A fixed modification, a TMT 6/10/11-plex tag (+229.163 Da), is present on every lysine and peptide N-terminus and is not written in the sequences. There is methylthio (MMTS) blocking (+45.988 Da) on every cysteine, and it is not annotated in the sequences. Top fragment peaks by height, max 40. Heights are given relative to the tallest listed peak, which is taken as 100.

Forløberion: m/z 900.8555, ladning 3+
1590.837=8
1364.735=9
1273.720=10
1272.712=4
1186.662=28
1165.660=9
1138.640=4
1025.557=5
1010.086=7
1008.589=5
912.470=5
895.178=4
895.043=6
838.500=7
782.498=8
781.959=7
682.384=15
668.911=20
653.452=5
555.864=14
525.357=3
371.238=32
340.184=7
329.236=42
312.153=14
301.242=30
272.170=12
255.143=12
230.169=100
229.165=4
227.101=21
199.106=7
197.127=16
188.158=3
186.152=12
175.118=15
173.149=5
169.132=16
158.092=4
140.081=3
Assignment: VPVVKEPEPEIITEPVDVPR
Reliability: 99%
Next best: none found
Modified residues: only the fixed ones
Precursor mass error: -2.5 ppm
Share of listed intensity explained: 91%
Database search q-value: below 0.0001
Measured neutral mass: 2699.545 Da
Stretches of unproven order: P2-V3, V4-E6, P7-E8, P9-E10, T13-E14, P15-D17
Identified fragments:
intact tag: 230.169
b1: 329.236
y3: 371.238
a1: 301.242
y19++: 1186.662
int. EP: 227.101
b8++: 668.911
int. PV-CO: 169.132
int. PV: 197.127
y1: 175.118
y6: 682.384
int. PVD: 312.153
b6++: 555.864
y2: 272.170
y2-NH3: 255.143
y12: 1364.735
b17++: 1165.660
int. PVVKE: 782.498
y14: 1590.837
int. PEI: 340.184
int. EP-CO: 199.106
b10++: 781.959
b11++: 838.500
b14++: 1010.086
b12++: 895.043
y8: 912.470
int. PVVK: 653.452
y9: 1025.557
y1-NH3: 158.092
y10: 1138.640
p-NH3+++: 895.178
b3: 525.357

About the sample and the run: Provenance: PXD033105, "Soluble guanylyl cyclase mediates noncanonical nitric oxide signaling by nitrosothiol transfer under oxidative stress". The study's record names Mus musculus and Rattus norvegicus. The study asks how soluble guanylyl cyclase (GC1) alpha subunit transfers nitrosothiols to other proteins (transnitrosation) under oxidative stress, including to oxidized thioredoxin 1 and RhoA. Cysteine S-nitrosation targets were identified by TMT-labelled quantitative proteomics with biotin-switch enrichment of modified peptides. Cleaved with trypsin. Source instrument: Q Exactive HF.